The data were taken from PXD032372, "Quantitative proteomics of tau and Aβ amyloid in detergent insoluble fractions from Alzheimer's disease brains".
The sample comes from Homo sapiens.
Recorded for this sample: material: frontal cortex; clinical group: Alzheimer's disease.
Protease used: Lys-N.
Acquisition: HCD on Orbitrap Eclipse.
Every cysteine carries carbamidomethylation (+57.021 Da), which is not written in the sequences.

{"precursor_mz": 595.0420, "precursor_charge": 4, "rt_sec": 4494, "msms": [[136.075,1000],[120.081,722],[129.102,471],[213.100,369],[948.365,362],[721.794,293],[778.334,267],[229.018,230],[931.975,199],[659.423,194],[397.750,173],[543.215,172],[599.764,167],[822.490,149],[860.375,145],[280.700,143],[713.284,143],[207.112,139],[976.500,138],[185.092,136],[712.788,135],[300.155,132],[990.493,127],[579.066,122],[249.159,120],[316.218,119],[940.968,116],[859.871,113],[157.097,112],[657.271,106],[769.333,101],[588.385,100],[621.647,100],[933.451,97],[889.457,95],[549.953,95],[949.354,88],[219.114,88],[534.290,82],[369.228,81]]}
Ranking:
1) KKLAFAYLEDLHSEFDEQHG [99%]
Mods: none; Monoisotopic mass: 2376.1386 Da; Mass error: +0.1 ppm; Intensity explained: 66%; Bond coverage: 10 of 19; Source protein: Vesicle-trafficking protein SEC22b (SEC22B, O75396); Residues: 81-100; Precursor neutral mass: 2376.139 Da; Residues whose order the peaks leave open: L3-F5, S13-Q18, H19-G20
Peaks accounted for: {"Imm-F": 120.081, "b2^2": 129.102, "Imm-Y": 136.075, "y2": 213.100, "int(AF)": 219.114, "y9^2": 543.215, "b5": 588.385, "y10^2": 599.764, "y11^2": 657.271, "b6": 659.423, "y12-18^2": 712.788, "y12-17^2": 713.284, "y12^2": 721.794, "y13-18^2": 769.333, "y13^2": 778.334, "b7": 822.490, "y14^2": 859.871, "y14^2 isotope": 860.375, "y8": 948.365}